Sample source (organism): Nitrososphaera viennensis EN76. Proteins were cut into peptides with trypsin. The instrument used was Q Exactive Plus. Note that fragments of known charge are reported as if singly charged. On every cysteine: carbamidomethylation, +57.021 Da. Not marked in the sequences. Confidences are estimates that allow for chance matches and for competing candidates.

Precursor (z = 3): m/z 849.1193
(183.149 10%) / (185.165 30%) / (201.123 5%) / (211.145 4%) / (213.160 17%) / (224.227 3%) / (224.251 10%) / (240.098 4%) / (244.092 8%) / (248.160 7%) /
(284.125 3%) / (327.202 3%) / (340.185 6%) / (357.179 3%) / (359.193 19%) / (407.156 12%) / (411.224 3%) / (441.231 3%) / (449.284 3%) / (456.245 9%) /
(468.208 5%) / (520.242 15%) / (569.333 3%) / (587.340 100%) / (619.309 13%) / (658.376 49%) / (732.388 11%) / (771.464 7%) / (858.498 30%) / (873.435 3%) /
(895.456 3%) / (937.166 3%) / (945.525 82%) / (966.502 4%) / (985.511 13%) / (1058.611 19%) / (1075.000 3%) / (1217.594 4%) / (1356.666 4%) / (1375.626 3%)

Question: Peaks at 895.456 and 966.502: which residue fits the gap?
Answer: A difference of 71.046 is observed; it matches alanine (A), residue mass 71.037.

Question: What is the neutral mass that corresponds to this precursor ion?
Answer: Taking the proton mass 1.00728 off the m/z and then multiplying by 3 gives 2544.336 Da.

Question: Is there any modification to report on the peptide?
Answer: None.

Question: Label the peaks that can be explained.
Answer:
| m/z | ion |
|---|---|
| 248.160 | y2+ +TK |
| 587.340 | y5+ +PLE |
| 658.376 | y6+ +A |
| 771.464 | y7+ +I |
| 858.498 | y8+ +S |
| 945.525 | y9+ +S |
| 1058.611 | y10+ +I |
| 213.160 | b2+ +VI |
| 327.202 | b3+ +N |
| 456.245 | b4+ +E |
| 619.309 | b5+ +Y |
| 732.388 | b6+ +I |
| 895.456 | b7+ +Y |
| 966.502 | b8+ +A |
| 359.193 | y3-H2O+ |
| 569.333 | y5-H2O+ |
| 185.165 | a2+ |
| 183.149 | internal-PL-CO |
| 201.123 | internal-IS |
| 211.145 | internal-PL |
| 244.092 | internal-NE |
| 340.185 | internal-PLE |
| 357.179 | internal-INE |
| 407.156 | internal-NEY |
| 411.224 | internal-APLE |
| 441.231 | internal-PLET |
| 520.242 | internal-INEY |

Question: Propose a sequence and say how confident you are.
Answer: VINEYIYAYSTGLISSIAPLETK (0.99)